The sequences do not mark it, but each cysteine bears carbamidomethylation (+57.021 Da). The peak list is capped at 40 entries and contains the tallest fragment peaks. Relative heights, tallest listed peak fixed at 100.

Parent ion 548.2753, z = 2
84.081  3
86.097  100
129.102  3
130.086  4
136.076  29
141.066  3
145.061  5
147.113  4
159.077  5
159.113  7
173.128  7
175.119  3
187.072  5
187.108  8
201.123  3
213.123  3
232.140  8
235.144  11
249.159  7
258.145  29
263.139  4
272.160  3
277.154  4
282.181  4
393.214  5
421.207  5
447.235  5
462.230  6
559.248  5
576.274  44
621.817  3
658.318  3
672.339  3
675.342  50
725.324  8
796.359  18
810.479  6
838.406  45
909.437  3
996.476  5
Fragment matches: 175.119 -> y1 +R, 232.140 -> y2 +G, 462.230 -> y4 +TE, 576.274 -> y5 +N, 675.342 -> y6 +V, 838.406 -> y7 +Y, 145.061 -> b2 +SG, 258.145 -> b3 +L, 421.207 -> b4 +Y, 559.248 -> y5-NH3, 658.318 -> y6-NH3, 393.214 -> a4, 159.077 -> EG-CO internal, 187.072 -> EG internal, 235.144 -> YV-CO internal, 249.159 -> LY-CO internal, 263.139 -> YV internal, 277.154 -> LY internal, 86.097 -> imm L/I, 136.076 -> imm Y
Proposed peptide: SGLYVNTEGR - high
Formula: C46H74N14O17
Calculated monoisotopic mass: 1094.5356 Da
Matched intensity: 78%
Cleavages seen: 7 of 9
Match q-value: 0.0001
Neutral mass: 1094.536 Da

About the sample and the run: Species sampled: Methylocystis hydrogenophila. Sample conditions: strain: SC2; material: cells. Proteolytic enzyme: trypsin. Analysis was carried out on Q Exactive.